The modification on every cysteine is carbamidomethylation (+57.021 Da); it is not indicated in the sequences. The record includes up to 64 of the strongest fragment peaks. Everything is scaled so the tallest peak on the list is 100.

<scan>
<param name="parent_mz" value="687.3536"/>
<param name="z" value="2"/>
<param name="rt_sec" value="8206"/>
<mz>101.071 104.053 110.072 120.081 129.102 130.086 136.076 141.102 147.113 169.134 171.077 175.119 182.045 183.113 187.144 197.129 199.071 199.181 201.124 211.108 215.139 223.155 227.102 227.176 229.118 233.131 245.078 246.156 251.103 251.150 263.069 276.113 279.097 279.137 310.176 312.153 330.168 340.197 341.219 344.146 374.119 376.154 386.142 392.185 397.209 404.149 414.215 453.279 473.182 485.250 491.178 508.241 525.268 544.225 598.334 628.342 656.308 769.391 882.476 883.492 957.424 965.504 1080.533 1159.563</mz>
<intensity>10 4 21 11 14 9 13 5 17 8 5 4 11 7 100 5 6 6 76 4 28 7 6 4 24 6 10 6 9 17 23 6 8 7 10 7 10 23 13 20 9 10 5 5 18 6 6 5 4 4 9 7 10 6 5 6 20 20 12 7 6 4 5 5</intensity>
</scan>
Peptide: TLDEEVAYLHLA (possible, 60%)
Peak identities: 110.07 immonium H | 136.08 immonium Y | 187.14 a2 | 197.13 b2-18 | 215.14 b2 | 312.15 b3-18 | 330.17 b3 | 340.20 y3 | 374.12 internal DEE | 414.22 internal YLH | 453.28 y4 | 485.25 internal AYLH | 1159.56 y10

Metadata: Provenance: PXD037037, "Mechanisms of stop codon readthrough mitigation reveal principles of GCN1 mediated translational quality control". Organisms in this study: Caenorhabditis elegans and Homo sapiens. Digestion protease: trypsin. Recorded with HCD fragmentation (instrument: Q Exactive HF).